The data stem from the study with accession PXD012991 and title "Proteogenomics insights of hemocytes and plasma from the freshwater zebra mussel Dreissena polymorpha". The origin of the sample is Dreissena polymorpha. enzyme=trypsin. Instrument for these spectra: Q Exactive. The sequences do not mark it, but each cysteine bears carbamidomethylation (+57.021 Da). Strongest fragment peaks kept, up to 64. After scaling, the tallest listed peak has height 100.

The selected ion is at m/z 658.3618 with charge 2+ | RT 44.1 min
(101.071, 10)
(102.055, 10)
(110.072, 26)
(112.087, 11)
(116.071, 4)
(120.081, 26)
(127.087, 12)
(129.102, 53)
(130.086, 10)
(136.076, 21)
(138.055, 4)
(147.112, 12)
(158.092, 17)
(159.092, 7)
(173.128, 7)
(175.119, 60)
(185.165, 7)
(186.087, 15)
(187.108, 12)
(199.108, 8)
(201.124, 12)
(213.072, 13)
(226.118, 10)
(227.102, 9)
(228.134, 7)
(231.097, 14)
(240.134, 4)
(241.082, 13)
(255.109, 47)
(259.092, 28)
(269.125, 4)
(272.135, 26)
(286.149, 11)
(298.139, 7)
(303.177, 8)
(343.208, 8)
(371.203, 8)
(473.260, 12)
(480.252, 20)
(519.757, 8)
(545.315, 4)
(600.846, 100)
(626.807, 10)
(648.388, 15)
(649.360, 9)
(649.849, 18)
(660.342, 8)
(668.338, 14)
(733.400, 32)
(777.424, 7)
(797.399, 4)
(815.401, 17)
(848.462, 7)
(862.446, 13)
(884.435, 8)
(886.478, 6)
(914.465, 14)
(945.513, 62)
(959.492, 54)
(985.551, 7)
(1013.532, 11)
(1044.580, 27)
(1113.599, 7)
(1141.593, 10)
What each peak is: 175.119 -> y1 +R | 303.177 -> y2 +Q | 648.388 -> y5 +FVV | 777.424 -> y6 +E | 848.462 -> y7 +A | 945.513 -> y8 +P | 473.260 -> y8++ | 1044.580 -> y9 +V | 600.846 -> y10++ +R | 272.135 -> b2 +DR | 371.203 -> b3 +V | 668.338 -> b6 +PAE | 815.401 -> b7 +F | 914.465 -> b8 +V | 1013.532 -> b9 +V | 1141.593 -> b10 +Q | 158.092 -> y1-NH3 | 286.149 -> y2-NH3 | 255.109 -> b2-NH3 | 797.399 -> b7-H2O | 343.208 -> a3 | 886.478 -> a8 | 985.551 -> a9 | 1113.599 -> a10 | 649.360 -> prec-H2O++ | 649.849 -> prec-NH3++ | 228.134 -> internal-VQ | 298.139 -> internal-PAE | 101.071 -> immonium Q | 102.055 -> immonium E | 112.087 -> immonium R-NH3 | 120.081 -> immonium F
Matches:
- DRVPAEFVVQR | 99%
Molecular formula: C58H94N18O17
Calculated mass: 1314.7044 Da
Error: +3.5 ppm
Cleavages seen: 10 of 10
Observed mass: 1314.709 Da
Residues whose order the peaks leave open: none